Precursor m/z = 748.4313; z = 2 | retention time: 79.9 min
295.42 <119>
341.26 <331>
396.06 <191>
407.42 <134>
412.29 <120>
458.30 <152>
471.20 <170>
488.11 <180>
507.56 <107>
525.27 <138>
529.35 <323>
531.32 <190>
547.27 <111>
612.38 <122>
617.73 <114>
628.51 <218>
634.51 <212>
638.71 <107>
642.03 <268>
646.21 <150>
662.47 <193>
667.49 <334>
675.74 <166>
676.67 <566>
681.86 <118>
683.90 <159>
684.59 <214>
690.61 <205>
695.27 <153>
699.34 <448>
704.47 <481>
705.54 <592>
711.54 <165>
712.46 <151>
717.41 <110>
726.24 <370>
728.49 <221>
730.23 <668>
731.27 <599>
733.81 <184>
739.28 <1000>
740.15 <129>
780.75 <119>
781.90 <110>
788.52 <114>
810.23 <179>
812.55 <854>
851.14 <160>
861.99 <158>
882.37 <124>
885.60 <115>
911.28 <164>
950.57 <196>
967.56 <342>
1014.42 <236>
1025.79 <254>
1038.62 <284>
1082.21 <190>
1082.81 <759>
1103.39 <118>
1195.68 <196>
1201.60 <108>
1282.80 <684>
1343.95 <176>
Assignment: NVSLGNVLAVAYAAK(+6) - secure, 99%
Molecular formula: C61[13C]6H112N18O20
Calculated mass: 1494.8502 Da
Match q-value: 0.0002
Measured neutral mass: 1494.848 Da
Order not fixed by the main ion series: N1-V2, N6-V7
Fragment ions:
295.42,y3 +AAK(+6)
458.30,y4 +Y
529.35,y5 +A
628.51,y6 +V
699.34,y7 +A
812.55,y8 +L
1025.79,y10 +NV
1082.81,y11 +G
1195.68,y12 +L
1282.80,y13 +S
642.03,y13 2+
471.20,b5
684.59,b7 +NV
967.56,b10 +LAV
1038.62,b11 +A
1201.60,b12 +Y
1343.95,b14 +AA
950.57,b10-NH3
739.28,parent-H2O 2+

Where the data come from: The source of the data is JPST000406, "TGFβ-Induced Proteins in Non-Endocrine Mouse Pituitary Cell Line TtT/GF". Species of origin: Mus musculus. Sample conditions: strain: TtT/GF; material: cultured cells; silac mix: vehicle (light) and SB431542 TGFβ receptor I inhibitor (heavy); fraction: fraction 21. The peptides come from proteins digested with trypsin. Which instrument? LTQ Orbitrap. Expect fragment mass errors of up to 0.5 m/z.